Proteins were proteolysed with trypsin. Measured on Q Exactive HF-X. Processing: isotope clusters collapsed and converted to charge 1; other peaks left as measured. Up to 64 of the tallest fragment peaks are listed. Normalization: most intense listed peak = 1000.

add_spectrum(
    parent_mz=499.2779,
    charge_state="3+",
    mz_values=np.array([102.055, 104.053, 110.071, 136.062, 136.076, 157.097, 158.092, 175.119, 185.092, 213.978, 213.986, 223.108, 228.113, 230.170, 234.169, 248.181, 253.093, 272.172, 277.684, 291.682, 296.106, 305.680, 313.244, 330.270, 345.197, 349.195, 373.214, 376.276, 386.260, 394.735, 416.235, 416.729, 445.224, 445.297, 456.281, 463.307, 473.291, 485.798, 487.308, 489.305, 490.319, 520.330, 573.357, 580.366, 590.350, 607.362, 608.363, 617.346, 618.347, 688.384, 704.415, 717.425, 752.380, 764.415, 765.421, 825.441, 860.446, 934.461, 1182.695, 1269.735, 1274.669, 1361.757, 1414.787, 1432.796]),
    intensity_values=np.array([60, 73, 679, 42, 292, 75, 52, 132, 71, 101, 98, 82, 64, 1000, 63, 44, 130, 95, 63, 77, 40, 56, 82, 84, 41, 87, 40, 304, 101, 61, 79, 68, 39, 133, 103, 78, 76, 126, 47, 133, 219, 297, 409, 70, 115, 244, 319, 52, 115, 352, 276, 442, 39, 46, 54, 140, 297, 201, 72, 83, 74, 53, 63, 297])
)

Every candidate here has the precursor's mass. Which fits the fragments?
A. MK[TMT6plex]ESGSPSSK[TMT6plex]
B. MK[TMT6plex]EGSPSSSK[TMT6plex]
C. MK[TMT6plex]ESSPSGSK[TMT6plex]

Which one? C, MK[TMT6plex]ESSPSGSK[TMT6plex].

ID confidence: 99%
Peak labels:
y1: 376.276
y2: 463.307
y3: 520.330
y4: 607.362
y5: 704.415
b2: 489.305
b3: 618.347
y2-H2O: 445.297
a3: 590.350
E immonium: 102.055
M immonium: 104.053
tag ion: 230.170